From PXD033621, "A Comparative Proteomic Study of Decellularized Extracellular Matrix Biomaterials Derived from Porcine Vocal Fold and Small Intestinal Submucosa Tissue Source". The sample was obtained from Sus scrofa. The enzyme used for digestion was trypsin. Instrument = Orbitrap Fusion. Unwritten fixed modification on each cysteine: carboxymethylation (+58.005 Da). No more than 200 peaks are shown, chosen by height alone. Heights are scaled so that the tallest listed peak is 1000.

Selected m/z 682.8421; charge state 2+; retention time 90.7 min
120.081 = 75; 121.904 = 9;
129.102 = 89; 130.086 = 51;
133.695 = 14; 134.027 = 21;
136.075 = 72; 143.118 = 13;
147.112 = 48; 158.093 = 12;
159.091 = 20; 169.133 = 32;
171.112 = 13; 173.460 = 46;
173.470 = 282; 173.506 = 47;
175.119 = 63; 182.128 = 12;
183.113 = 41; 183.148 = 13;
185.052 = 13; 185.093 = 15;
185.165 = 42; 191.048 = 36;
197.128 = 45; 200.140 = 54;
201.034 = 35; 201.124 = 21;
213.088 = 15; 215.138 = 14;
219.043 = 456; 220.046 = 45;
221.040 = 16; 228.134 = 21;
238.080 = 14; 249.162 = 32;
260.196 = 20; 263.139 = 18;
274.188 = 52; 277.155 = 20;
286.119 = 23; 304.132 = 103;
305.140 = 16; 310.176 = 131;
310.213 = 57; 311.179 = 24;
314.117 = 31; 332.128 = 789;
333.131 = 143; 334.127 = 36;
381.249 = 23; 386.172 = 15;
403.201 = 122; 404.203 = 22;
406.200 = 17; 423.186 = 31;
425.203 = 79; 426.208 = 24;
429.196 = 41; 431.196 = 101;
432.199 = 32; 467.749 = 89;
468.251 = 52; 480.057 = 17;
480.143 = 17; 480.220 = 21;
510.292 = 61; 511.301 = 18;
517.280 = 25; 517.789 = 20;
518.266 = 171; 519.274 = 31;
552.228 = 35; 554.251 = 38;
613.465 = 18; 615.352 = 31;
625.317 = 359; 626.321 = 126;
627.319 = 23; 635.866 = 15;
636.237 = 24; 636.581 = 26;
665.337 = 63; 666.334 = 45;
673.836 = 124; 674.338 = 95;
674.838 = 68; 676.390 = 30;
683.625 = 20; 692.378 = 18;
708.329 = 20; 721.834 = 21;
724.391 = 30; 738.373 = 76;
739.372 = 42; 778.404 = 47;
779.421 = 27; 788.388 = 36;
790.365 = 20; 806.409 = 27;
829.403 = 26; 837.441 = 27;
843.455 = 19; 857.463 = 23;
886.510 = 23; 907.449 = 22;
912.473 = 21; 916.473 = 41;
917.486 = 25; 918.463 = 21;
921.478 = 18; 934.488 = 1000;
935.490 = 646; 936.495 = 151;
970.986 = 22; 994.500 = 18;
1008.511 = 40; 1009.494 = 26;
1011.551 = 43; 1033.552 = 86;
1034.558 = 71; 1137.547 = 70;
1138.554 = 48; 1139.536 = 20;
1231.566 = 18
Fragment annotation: 147.112 = y1 +K, 260.196 = y2 +L, 518.266 = y4 +PC, 665.337 = y5 +F, 778.404 = y6 +L, 907.449 = y7 +E, 1008.511 = y8 +T, 1137.547 = y9 +E, 228.134 = b2 +QV, 129.102 = y1-H2O, 130.086 = y1-NH3, 403.201 = y3-H2O, 829.403 = b7-H2O, 200.140 = a2, 673.836 = prec-H2O²⁺, 120.081 = Imm-F, 404.203 = y3-H2O+i, 666.334 = y5+i, 674.338 = prec-H2O²⁺+i, 674.838 = prec-H2O²⁺+2i, 1138.554 = y9+i
Call: QVETELFPCLK
Probability correct: 90%
Theoretical neutral mass: 1363.6694 Da
Error: +0.2 ppm
Backbone bonds with an ion: 8 of 10
Protein match: Aldo-keto reductase family 7 member A2 (AKR7A2, A0A4X1W617)
Protein positions: 216-226
Organism: Sus scrofa